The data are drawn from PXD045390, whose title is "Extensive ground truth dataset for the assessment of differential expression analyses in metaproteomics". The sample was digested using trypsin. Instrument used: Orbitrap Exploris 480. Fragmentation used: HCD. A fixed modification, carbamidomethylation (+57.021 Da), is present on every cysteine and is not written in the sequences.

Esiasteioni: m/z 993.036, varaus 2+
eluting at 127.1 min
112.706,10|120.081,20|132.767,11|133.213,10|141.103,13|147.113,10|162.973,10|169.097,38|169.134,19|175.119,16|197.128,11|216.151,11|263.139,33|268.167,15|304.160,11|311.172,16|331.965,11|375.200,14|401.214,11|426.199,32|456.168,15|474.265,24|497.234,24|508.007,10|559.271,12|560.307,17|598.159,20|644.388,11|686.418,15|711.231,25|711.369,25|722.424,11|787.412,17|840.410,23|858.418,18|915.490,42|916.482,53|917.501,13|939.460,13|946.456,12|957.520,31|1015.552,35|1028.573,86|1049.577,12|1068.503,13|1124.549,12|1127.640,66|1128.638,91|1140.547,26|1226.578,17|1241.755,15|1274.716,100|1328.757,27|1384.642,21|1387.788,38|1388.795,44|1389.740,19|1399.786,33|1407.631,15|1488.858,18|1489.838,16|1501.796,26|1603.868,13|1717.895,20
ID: APVNDTLFVLNDVLGLER
Reliability: 0.99
Modifications: none
Elemental formula: C89H145N23O28
Monoisotopic mass: 1984.0629 Da
Explained intensity: 56%
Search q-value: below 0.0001
Residues the ladder does not order: A1-P2, N11-D12, V13-L14, G15-L16
Ion assignments:
175.119: y(1)
304.160: y(2)
474.265: y(4)
686.418: y(6)
915.490: y(8)
1028.573: y(9)
1127.640: y(10)
1274.716: y(11)
1387.788: y(12)
1488.858: y(13)
1603.868: y(14)
1717.895: y(15)
169.097: b(2)
268.167: b(3)
497.234: b(5)
711.369: b(7)
957.520: b(9)
840.410: b(8)-H2O
141.103: a(2)
169.134: int PV-CO
197.128: int PV
311.172: int PVN
426.199: int PVND
120.081: imm F
1128.638: y(10) 13C
1388.795: y(12) 13C